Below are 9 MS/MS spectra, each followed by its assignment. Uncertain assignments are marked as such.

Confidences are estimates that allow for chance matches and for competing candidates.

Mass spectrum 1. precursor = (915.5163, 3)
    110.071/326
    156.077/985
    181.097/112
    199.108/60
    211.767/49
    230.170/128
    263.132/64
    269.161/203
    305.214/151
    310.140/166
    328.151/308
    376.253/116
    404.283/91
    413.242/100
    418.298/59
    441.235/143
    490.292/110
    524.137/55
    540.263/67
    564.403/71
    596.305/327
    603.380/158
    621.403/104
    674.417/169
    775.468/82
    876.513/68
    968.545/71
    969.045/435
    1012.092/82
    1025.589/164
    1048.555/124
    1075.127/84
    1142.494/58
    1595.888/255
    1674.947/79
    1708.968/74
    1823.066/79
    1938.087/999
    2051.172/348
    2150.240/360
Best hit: [TMTpro]-AGGLATTGDK[TMTpro]DILDIVPTEIH
Estimated probability: 0.99
Labelled peaks:
    110.071/326 imm(H)
    156.077/985 y1
    181.097/112 int(PT-H2O)
    199.108/60 int(PT)
    211.767/49 ?
    230.170/128 ?
    263.132/64 ?
    269.161/203 y2
    305.214/151 whole tag
    310.140/166 int(PTE-H2O)
    328.151/308 int(PTE)
    376.253/116 b1
    404.283/91 ?
    413.242/100 ?
    418.298/59 ?
    441.235/143 int(PTEI)
    490.292/110 b3
    524.137/55 ?
    540.263/67 ?
    564.403/71 ?
    596.305/327 y5
    603.380/158 b4
    621.403/104 ?
    674.417/169 b5
    775.468/82 b6
    876.513/68 b7
    968.545/71 ?
    969.045/435 b14++
    1012.092/82 ?
    1025.589/164 b15++
    1048.555/124 b9
    1075.127/84 b16++
    1142.494/58 ?
    1595.888/255 b11
    1674.947/79 ?
    1708.968/74 b12
    1823.066/79 ?
    1938.087/999 ?
    2051.172/348 ?
    2150.240/360 ?

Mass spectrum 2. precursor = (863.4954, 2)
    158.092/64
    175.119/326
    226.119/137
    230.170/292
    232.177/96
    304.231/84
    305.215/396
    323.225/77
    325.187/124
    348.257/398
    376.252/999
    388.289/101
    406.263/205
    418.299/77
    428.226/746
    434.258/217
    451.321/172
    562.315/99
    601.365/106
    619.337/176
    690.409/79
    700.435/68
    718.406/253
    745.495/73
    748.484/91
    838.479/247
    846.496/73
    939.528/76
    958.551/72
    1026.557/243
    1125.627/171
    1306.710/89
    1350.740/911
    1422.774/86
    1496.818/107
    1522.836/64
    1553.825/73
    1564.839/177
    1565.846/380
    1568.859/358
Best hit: [TMTpro]-APQVSTPTLVE[Dehydrated]AAR
Estimated probability: 0.80
Lower-ranked matches: [TMTpro]-APQVSTPT[Dehydrated]LVEAAR - 0.05
Same sequence; the site is what is uncertain.
Labelled peaks (top candidate):
    158.092/64 y1-NH3
    175.119/326 y1
    226.119/137 int(PQ)
    230.170/292 ?
    232.177/96 ?
    304.231/84 ?
    305.215/396 whole tag
    323.225/77 ?
    325.187/124 int(PQV)
    348.257/398 a1
    376.252/999 b1
    388.289/101 ?
    406.263/205 ?
    418.299/77 ?
    428.226/746 y4
    434.258/217 ?
    451.321/172 ?
    562.315/99 ?
    601.365/106 b3
    619.337/176 ?
    690.409/79 ?
    700.435/68 b4
    718.406/253 ?
    745.495/73 ?
    748.484/91 ?
    838.479/247 y8
    846.496/73 ?
    939.528/76 y9
    958.551/72 ?
    1026.557/243 y10
    1125.627/171 y11
    1306.710/89 ?
    1350.740/911 y13
    1422.774/86 ?
    1496.818/107 ?
    1522.836/64 ?
    1553.825/73 ?
    1564.839/177 ?
    1565.846/380 ?
    1568.859/358 ?

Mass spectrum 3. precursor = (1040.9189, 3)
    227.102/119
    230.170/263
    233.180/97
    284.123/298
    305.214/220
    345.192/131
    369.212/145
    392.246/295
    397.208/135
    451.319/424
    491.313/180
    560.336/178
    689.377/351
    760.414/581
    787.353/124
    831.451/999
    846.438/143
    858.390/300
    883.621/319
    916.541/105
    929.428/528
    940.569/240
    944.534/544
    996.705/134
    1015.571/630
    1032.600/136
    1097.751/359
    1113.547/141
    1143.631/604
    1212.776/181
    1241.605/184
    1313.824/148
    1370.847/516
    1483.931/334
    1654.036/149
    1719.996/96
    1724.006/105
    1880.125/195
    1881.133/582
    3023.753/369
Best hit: [TMTpro]-SVS[Phospho]EAALAQPEGLLGTDTLK[TMTpro]K[TMTpro]
Estimated probability: 0.99
Labelled peaks:
    227.102/119 int(PE)
    230.170/263 ?
    233.180/97 ?
    284.123/298 int(PEG)
    305.214/220 whole tag
    345.192/131 ?
    369.212/145 ?
    392.246/295 b1
    397.208/135 int(PEGL)
    451.319/424 y1
    491.313/180 b2
    560.336/178 b3-H3PO4
    689.377/351 b4-H3PO4
    760.414/581 b5-H3PO4
    787.353/124 b4
    831.451/999 b6-H3PO4
    846.438/143 ?
    858.390/300 b5
    883.621/319 y2
    916.541/105 ?
    929.428/528 b6
    940.569/240 y12++
    944.534/544 b7-H3PO4
    996.705/134 y3
    1015.571/630 b8-H3PO4
    1032.600/136 ?
    1097.751/359 y4
    1113.547/141 b8
    1143.631/604 b9-H3PO4
    1212.776/181 y5
    1241.605/184 b9
    1313.824/148 y6
    1370.847/516 y7
    1483.931/334 y8
    1654.036/149 y10
    1719.996/96 ?
    1724.006/105 ?
    1880.125/195 y12
    1881.133/582 ?
    3023.753/369 ?

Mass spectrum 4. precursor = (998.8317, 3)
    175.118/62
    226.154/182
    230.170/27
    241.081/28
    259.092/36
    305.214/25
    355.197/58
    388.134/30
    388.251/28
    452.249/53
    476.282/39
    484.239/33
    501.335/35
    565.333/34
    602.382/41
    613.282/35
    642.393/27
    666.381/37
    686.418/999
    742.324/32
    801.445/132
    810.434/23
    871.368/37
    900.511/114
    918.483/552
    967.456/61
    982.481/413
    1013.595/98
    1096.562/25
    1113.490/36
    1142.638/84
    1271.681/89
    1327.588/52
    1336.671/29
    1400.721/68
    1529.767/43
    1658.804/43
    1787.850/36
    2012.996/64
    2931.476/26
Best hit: M[Oxidation]LTGSGDPK[TMTpro]EEEEEELVDPLTTVR
Estimated probability: 0.80
Lower-ranked matches: MLTGSGDP[Oxidation]K[TMTpro]EEEEEELVDPLTTVR - 0.15
Same sequence; the site is what is uncertain.
Labelled peaks (top candidate):
    175.118/62 y1
    226.154/182 ?
    230.170/27 ?
    241.081/28 int(EE-H2O)
    259.092/36 int(EE)
    305.214/25 whole tag
    355.197/58 b4-CH4SO
    388.134/30 int(EEE)
    388.251/28 ?
    452.249/53 ?
    476.282/39 y4
    484.239/33 ?
    501.335/35 ?
    565.333/34 ?
    602.382/41 ?
    613.282/35 ?
    642.393/27 ?
    666.381/37 ?
    686.418/999 y6
    742.324/32 ?
    801.445/132 y7
    810.434/23 ?
    871.368/37 ?
    900.511/114 y8
    918.483/552 ?
    967.456/61 ?
    982.481/413 ?
    1013.595/98 y9
    1096.562/25 ?
    1113.490/36 ?
    1142.638/84 y10
    1271.681/89 y11
    1327.588/52 ?
    1336.671/29 b10
    1400.721/68 y12
    1529.767/43 y13
    1658.804/43 y14
    1787.850/36 y15
    2012.996/64 ?
    2931.476/26 ?

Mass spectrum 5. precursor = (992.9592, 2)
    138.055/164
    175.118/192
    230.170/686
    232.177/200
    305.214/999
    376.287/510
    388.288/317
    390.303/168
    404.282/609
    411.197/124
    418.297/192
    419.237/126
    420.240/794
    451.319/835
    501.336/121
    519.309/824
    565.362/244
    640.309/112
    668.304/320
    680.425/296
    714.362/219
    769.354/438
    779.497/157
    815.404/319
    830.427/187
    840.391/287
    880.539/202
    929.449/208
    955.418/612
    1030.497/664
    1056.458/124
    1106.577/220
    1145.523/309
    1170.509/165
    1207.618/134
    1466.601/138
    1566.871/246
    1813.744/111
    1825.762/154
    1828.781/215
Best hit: [+304.2071]-VDC[+45.9877]TAN[+0.9840]TNTC[+45.9877]NK[+304.2071]
Estimated probability: 0.90
Labelled peaks:
    138.055/164 ?
    175.118/192 ?
    230.170/686 ?
    232.177/200 ?
    305.214/999 whole tag
    376.287/510 a1
    388.288/317 ?
    390.303/168 ?
    404.282/609 b1
    411.197/124 ?
    418.297/192 ?
    419.237/126 ?
    420.240/794 ?
    451.319/835 y1
    501.336/121 ?
    519.309/824 b2
    565.362/244 y2
    640.309/112 a3
    668.304/320 b3
    680.425/296 ?
    714.362/219 y3
    769.354/438 b4
    779.497/157 ?
    815.404/319 y4
    830.427/187 ?
    840.391/287 b5
    880.539/202 ?
    929.449/208 y5
    955.418/612 b6
    1030.497/664 y6
    1056.458/124 b7
    1106.577/220 ?
    1145.523/309 y7
    1170.509/165 b8
    1207.618/134 ?
    1466.601/138 y10
    1566.871/246 ?
    1813.744/111 ?
    1825.762/154 ?
    1828.781/215 ?

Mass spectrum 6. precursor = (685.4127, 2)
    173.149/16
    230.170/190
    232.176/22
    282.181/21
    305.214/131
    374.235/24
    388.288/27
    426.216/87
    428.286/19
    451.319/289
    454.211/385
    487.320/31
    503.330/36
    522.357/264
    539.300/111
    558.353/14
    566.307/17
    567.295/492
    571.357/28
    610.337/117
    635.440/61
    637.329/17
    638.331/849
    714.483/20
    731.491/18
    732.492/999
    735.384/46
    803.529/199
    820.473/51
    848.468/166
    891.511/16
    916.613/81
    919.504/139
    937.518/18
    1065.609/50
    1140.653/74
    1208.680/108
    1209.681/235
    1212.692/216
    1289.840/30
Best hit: [+304.2071]-C[+45.9877]LAPLAK[+304.2071]
Estimated probability: 0.90
Labelled peaks:
    173.149/16 ?
    230.170/190 ?
    232.176/22 ?
    282.181/21 int(LAP)
    305.214/131 whole tag
    374.235/24 ?
    388.288/27 ?
    426.216/87 a1
    428.286/19 ?
    451.319/289 y1
    454.211/385 b1
    487.320/31 ?
    503.330/36 ?
    522.357/264 y2
    539.300/111 a2
    558.353/14 ?
    566.307/17 ?
    567.295/492 b2
    571.357/28 ?
    610.337/117 a3
    635.440/61 y3
    637.329/17 ?
    638.331/849 b3
    714.483/20 y4-H2O
    731.491/18 ?
    732.492/999 y4
    735.384/46 b4
    803.529/199 y5
    820.473/51 a5
    848.468/166 b5
    891.511/16 a6
    916.613/81 y6
    919.504/139 b6
    937.518/18 ?
    1065.609/50 ?
    1140.653/74 ?
    1208.680/108 ?
    1209.681/235 ?
    1212.692/216 ?
    1289.840/30 ?

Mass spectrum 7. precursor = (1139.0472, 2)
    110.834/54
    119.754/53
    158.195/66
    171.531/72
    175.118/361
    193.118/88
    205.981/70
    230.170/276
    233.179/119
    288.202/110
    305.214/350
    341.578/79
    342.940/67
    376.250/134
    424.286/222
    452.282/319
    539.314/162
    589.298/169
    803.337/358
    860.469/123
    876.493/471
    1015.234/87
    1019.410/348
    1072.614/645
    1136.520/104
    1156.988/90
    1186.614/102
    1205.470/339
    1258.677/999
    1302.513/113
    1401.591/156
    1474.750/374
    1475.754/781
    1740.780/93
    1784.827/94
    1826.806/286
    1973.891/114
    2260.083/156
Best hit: [+304.2071]-FSC[+45.9877]DTDGEPVPTVTW[+3.9949]LR
Estimated probability: 0.35
Labelled peaks:
    110.834/54 ?
    119.754/53 ?
    158.195/66 ?
    171.531/72 ?
    175.118/361 y1
    193.118/88 ?
    205.981/70 ?
    230.170/276 ?
    233.179/119 ?
    288.202/110 y2
    305.214/350 whole tag
    341.578/79 ?
    342.940/67 ?
    376.250/134 ?
    424.286/222 a1
    452.282/319 b1
    539.314/162 b2
    589.298/169 int(PTVTW[+3.9949])
    803.337/358 b4
    860.469/123 ?
    876.493/471 y7
    1015.234/87 ?
    1019.410/348 b6
    1072.614/645 y9
    1136.520/104 ?
    1156.988/90 ?
    1186.614/102 ?
    1205.470/339 b8
    1258.677/999 y11
    1302.513/113 ?
    1401.591/156 b10
    1474.750/374 y13
    1475.754/781 ?
    1740.780/93 ?
    1784.827/94 ?
    1826.806/286 ?
    1973.891/114 ?
    2260.083/156 ?

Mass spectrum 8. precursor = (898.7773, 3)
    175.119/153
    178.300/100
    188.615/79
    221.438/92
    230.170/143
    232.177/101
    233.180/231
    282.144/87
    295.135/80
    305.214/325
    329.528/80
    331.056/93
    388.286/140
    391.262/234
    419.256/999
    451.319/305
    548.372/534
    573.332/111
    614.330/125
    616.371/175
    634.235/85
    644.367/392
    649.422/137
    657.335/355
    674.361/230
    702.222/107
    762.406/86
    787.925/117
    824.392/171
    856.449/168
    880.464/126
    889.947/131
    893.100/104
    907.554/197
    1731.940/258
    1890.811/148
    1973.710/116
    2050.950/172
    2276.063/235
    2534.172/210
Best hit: [+304.2071]-NPGAPN[+0.9840]C[+45.9877]DK[+304.2071]TGC[+45.9877]GETPK[+304.2071]
Estimated probability: 0.85
Labelled peaks:
    175.119/153 ?
    178.300/100 ?
    188.615/79 ?
    221.438/92 ?
    230.170/143 ?
    232.177/101 ?
    233.180/231 ?
    282.144/87 ?
    295.135/80 ?
    305.214/325 whole tag
    329.528/80 ?
    331.056/93 ?
    388.286/140 ?
    391.262/234 a1
    419.256/999 b1
    451.319/305 y1
    548.372/534 y2
    573.332/111 b3
    614.330/125 ?
    616.371/175 a4
    634.235/85 ?
    644.367/392 b4
    649.422/137 y3
    657.335/355 ?
    674.361/230 ?
    702.222/107 ?
    762.406/86 ?
    787.925/117 y9++
    824.392/171 ?
    856.449/168 b6
    880.464/126 ?
    889.947/131 ?
    893.100/104 precursor-NH3+++
    907.554/197 ?
    1731.940/258 ?
    1890.811/148 ?
    1973.710/116 ?
    2050.950/172 y13
    2276.063/235 y16
    2534.172/210 ?

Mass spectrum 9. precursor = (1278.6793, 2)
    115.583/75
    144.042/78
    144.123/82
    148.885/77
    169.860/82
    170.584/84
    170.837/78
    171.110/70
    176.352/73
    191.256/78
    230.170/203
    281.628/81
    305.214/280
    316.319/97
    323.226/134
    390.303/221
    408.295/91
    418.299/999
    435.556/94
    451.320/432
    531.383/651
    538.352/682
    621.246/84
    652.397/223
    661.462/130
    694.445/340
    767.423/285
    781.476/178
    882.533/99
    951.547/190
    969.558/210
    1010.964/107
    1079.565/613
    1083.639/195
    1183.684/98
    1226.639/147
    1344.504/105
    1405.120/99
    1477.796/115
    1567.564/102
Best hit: [TMTpro]-LIYSTSLTM[Oxidation]FPTNN[Deamidated]NSK[TMTpro]
Estimated probability: 0.90
Lower-ranked matches: [TMTpro]-LIYSTSLTM[Oxidation]FPTNNN[Deamidated]SK[TMTpro] - 0.05
Same sequence; the site is what is uncertain.
Labelled peaks (top candidate):
    115.583/75 ?
    144.042/78 ?
    144.123/82 ?
    148.885/77 ?
    169.860/82 ?
    170.584/84 ?
    170.837/78 ?
    171.110/70 ?
    176.352/73 ?
    191.256/78 ?
    230.170/203 ?
    281.628/81 ?
    305.214/280 whole tag
    316.319/97 ?
    323.226/134 ?
    390.303/221 a1
    408.295/91 ?
    418.299/999 b1
    435.556/94 ?
    451.320/432 y1
    531.383/651 b2
    538.352/682 y2
    621.246/84 ?
    652.397/223 y3
    661.462/130 ?
    694.445/340 b3
    767.423/285 y4
    781.476/178 b4
    882.533/99 b5
    951.547/190 b6-H2O
    969.558/210 b6
    1010.964/107 ?
    1079.565/613 y7
    1083.639/195 ?
    1183.684/98 b8
    1226.639/147 y8
    1344.504/105 ?
    1405.120/99 ?
    1477.796/115 b10
    1567.564/102 ?

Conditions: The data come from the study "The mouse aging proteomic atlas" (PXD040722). Sample organism: Mus musculus. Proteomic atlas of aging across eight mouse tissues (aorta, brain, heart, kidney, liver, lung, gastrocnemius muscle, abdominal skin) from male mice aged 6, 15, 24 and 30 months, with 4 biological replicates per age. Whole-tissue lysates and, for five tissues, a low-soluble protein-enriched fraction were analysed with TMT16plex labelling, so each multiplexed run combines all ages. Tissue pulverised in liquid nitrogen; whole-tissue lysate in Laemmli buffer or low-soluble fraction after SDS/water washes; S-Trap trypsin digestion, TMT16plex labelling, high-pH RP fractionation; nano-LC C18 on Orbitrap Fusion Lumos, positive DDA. Proteins were proteolysed with trypsin. Instrument = Orbitrap Fusion Lumos.